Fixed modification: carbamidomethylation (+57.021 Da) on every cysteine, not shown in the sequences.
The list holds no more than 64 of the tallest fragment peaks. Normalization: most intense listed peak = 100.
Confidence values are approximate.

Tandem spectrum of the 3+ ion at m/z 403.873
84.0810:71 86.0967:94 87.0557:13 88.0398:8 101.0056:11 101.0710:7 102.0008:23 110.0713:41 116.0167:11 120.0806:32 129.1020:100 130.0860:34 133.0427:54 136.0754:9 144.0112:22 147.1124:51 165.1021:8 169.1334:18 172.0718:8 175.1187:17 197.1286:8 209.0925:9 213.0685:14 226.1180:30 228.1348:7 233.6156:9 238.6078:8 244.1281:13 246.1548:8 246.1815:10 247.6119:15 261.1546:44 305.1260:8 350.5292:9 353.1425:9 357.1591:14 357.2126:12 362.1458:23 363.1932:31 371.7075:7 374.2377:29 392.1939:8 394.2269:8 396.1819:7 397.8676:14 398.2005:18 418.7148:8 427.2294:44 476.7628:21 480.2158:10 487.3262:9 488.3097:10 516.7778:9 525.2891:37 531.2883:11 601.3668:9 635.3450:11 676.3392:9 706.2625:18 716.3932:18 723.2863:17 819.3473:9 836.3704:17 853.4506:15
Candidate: CPVHDNLLNK, 0.99
Mods: only the fixed ones
Monoisotopic mass: 1208.5972 Da
Share of listed intensity explained: 75%
Cleavages seen: 9 of 9
Observed mass: 1208.597 Da
Residues whose order the peaks leave open: none
Fragment annotation:
147.1124 → y1
261.1546 → y2
374.2377 → y3
487.3262 → y4
601.3668 → y5
716.3932 → y6
853.4506 → y7
427.2294 → y7(2+)
476.7628 → y8(2+)
525.2891 → y9(2+)
350.5292 → y9(3+)
357.1591 → b3
247.6119 → b4(2+)
305.1260 → b5(2+)
723.2863 → b6
362.1458 → b6(2+)
836.3704 → b7
129.1020 → y1-18
130.0860 → y1-17
244.1281 → y2-17
357.2126 → y3-17
418.7148 → y7-17(2+)
516.7778 → y9-17(2+)
238.6078 → b4-18(2+)
706.2625 → b6-17
353.1425 → b6-18(2+)
819.3473 → b7-17
133.0427 → a1
397.8676 → precursor-18(3+)
398.2005 → precursor-17(3+)
169.1334 → int PV-28
197.1286 → int PV
228.1348 → int NL
480.2158 → int HDNL
676.3392 → int PVHDNL
84.0810 → K-17 immonium
86.0967 → L/I immonium
87.0557 → N immonium
88.0398 → D immonium
110.0713 → H immonium

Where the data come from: Metaproteomic study of gill tissue from the lucinid clam Loripes orbiculatus collected in intertidal seagrass meadows at two sites, characterising the sulfur-oxidizing symbiont and a novel intracellular Shewanella symbiont. Twenty specimens (10 per site) were analysed. Sample details: organism: Loripes orbiculatus with symbionts (Candidatus Thiodiazotropha taylori, Shewanella sp.); material: gill tissue; setting: intertidal seagrass sediment. The proteins underwent trypsin digestion. Setup: Q Exactive HF, HCD.